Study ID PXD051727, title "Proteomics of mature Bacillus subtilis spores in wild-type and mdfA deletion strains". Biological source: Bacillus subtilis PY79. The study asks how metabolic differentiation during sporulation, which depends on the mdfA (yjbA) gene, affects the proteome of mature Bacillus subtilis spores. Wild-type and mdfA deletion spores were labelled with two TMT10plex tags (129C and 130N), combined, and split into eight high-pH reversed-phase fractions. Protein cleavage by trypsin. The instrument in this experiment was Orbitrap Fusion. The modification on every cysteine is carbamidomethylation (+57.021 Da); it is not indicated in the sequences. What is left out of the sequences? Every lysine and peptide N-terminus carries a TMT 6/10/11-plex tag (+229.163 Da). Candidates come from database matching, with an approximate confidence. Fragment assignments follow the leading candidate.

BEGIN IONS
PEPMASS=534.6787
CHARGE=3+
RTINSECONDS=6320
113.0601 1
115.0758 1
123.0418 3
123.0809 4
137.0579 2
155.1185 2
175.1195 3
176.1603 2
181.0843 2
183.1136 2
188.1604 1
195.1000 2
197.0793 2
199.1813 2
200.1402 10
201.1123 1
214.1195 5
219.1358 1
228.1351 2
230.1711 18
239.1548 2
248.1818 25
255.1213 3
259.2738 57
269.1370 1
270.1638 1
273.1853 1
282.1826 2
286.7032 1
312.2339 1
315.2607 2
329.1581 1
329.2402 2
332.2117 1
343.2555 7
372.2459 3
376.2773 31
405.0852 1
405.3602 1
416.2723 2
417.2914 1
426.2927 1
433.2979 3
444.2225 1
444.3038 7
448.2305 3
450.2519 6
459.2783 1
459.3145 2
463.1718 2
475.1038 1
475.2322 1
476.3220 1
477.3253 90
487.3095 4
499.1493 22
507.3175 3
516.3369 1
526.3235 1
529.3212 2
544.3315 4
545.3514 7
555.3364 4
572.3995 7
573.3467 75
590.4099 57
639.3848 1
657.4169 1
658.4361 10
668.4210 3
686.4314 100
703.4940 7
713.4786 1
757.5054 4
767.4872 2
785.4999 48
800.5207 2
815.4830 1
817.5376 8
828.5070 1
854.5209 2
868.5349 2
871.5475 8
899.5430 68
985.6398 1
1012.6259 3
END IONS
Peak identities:
- int. NI-CO, 200.1402
- int. VN, 214.1195
- int. NI, 228.1351
- intact tag, 230.1711
- y3-H2O^2+, 286.7032
- a1, 315.2607
- b1, 343.2555
- y1, 376.2773
- b2-H2O, 426.2927
- b2, 444.3038
- y2-H2O, 459.3145
- y2, 477.3253
- a3, 545.3514
- b3-H2O, 555.3364
- y3-H2O, 572.3995
- b3, 573.3467
- y3, 590.4099
- a4, 658.4361
- b4-H2O, 668.4210
- b4, 686.4314
- y4, 703.4940
- a5, 757.5054
- b5-H2O, 767.4872
- b5, 785.4999
- y5, 817.5376
- a6, 871.5475
- b6, 899.5430
- b7, 1012.6259
What it could be:
1. LTELVNILTK, very strong, 99%
Modifications: only the fixed ones | Elemental formula: C68[13C]8H134N14[15N]2O20 | Calculated monoisotopic mass: 1601.0169 Da | Mass error: -1.7 ppm | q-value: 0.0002 | Order not shown by the fragments: none